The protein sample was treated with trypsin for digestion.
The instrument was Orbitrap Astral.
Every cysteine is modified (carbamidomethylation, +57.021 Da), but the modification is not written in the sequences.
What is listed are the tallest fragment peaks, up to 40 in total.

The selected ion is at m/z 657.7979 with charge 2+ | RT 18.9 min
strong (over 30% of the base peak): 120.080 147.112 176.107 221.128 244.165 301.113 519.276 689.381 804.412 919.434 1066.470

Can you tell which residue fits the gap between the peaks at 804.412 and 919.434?
The separation is 115.022, consistent with aspartate (D) at residue mass 115.027.

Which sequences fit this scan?
FTM[Oxidation]DDGLSDAVK, probability 99%

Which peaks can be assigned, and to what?
147.112 (y1 +K), 519.276 (y5), 689.381 (y7 +GL), 804.412 (y8 +D), 919.434 (y9 +D), 1066.470 (y10 +M[Oxidation]), 221.128 (a2), 120.080 (imm(F))

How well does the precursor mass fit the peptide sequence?
Error in ppm: +0.2 (calculated m/z 657.7977).

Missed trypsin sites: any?
Zero.